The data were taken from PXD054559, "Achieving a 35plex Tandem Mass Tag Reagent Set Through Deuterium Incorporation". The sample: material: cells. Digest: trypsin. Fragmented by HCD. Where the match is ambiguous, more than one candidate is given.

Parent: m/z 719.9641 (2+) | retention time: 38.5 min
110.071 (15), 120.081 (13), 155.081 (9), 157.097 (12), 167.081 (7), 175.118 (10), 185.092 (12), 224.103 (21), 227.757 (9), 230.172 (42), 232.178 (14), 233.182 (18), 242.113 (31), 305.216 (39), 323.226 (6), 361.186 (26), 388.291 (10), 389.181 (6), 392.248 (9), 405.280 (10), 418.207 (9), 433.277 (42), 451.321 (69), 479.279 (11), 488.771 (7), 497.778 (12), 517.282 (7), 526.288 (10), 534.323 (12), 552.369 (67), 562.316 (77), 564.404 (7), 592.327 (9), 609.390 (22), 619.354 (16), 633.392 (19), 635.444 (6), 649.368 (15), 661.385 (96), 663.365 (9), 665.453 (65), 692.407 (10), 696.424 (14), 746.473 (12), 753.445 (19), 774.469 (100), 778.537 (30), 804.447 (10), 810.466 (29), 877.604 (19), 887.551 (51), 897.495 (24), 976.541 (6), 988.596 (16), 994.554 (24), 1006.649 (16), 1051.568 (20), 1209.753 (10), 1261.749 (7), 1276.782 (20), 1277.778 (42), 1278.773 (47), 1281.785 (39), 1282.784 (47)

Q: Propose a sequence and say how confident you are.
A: (tmtpro)-QEVIITK(tmtpro) (90%)

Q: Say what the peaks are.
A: 451.321 y1, 552.369 y2, 665.453 y3, 778.537 y4, 877.604 y5, 1006.649 y6, 433.277 b1, 562.316 b2, 661.385 b3, 774.469 b4, 887.551 b5, 988.596 b6, 405.280 a1, 534.323 a2, 633.392 a3, 746.473 a4, 305.216 tag ion

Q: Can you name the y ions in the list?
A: y1, y2, y3, y4, y5 and y6.

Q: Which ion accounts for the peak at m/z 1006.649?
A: That peak, m/z 1006.649, is y6: the last 6 residues (EVIITK), charge 1+.

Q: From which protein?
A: Helicase-like transcription factor (HLTF, Q14527), residues 953 to 959.

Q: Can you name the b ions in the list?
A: b1, b2, b3, b4, b5 and b6.